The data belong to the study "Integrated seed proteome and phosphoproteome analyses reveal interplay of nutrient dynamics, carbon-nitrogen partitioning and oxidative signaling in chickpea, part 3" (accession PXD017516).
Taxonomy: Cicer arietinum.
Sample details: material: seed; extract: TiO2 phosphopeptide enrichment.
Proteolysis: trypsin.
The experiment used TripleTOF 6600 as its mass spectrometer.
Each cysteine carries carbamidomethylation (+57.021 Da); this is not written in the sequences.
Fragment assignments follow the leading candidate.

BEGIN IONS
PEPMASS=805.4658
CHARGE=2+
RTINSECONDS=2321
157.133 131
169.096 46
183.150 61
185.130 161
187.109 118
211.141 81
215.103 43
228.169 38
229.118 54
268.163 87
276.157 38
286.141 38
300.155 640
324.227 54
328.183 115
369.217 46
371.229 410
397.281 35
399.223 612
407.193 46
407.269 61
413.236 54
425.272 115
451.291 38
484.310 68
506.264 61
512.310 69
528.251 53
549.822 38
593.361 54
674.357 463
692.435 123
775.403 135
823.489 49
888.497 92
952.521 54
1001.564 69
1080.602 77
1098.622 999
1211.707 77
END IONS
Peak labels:
m/z 157.133: a2
m/z 169.096: int(PA)
m/z 185.130: b2
m/z 187.109: int(DV-CO)
m/z 215.103: int(DV)
m/z 229.118: int(ID)
m/z 276.157: y2
m/z 300.155: b3
m/z 324.227: int(IPL)
m/z 371.229: a4
m/z 399.223: b4
m/z 407.193: y3
m/z 484.310: a5
m/z 506.264: y4
m/z 512.310: b5
m/z 528.251: int(PAVME)
m/z 549.822: y10^2
m/z 674.357: y6
m/z 775.403: y7
m/z 888.497: y8
m/z 1001.564: y9
m/z 1080.602: y10-H2O
m/z 1098.622: y10
m/z 1211.707: y11
Candidates, best first:
#1 AIDVIPLLTPAVMEK (confident, 99%)
Modifications: none
Formula: C74H128N16O21S
Calculated monoisotopic mass: 1608.9161 Da
Backbone bonds with an ion: 11 of 14
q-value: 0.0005
Taxon: Cicer arietinum